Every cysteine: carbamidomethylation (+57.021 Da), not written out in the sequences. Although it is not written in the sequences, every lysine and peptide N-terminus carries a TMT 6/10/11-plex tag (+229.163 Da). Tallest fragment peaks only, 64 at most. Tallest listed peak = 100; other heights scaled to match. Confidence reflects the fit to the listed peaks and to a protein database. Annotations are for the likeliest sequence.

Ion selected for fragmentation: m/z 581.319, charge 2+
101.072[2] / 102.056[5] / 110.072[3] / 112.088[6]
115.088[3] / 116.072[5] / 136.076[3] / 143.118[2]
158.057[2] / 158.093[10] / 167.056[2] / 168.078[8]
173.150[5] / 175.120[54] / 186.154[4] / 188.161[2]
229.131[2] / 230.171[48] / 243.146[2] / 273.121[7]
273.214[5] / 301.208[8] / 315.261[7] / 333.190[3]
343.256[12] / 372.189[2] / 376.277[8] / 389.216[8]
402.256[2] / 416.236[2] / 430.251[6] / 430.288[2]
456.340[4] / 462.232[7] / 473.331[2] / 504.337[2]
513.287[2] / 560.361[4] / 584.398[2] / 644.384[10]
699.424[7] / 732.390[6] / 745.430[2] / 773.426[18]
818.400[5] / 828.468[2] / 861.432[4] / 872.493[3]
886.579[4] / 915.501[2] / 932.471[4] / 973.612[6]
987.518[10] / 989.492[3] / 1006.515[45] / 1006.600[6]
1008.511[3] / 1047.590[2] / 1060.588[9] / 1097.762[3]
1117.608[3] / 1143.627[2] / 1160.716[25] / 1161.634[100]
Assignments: 175.120 is y1 +R, 389.216 is y3 +VD, 732.390 is y6 +TLE, 861.432 is y7 +Q[Deamidated], 301.208 is b1 +A, 430.251 is b2 +Q[Deamidated], 644.384 is b4 +TL, 773.426 is b5 +E, 872.493 is b6 +V, 987.518 is b7 +D, 158.093 is y1-NH3, 273.121 is y2-NH3, 372.189 is y3-NH3, 513.287 is b3-H2O, 273.214 is a1, 402.256 is a2, 745.430 is a5, 1161.634 is precursor, 102.056 is immonium E, 112.088 is immonium R-NH3, 230.171 is whole tag
Proposed peptides:
- AQ[Deamidated]TLEVDR, probability 99%
Modified residues: deamidation on Q2
Calculated monoisotopic mass: 1160.6240 Da
Intensity explained: 58%
Cleavages seen: 6 of 7
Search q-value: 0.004
Protein: Dihydrolipoyl dehydrogenase (odhL, P52992)
Residues: 267-274
Organism: Cupriavidus necator
Observed mass: 1160.623 Da
Stretches of unproven order: T3-L4

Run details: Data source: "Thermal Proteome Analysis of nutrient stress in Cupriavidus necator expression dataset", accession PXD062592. Sampled organism(s): Cupriavidus necator H16. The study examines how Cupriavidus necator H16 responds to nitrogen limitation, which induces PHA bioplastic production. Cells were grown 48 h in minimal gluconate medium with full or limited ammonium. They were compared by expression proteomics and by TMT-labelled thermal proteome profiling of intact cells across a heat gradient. The sample: strain: H16; material: cells. The digest was prepared with trypsin. The mass spectrometer was Q Exactive. The software merged each recognised isotope cluster into one peak at charge 1.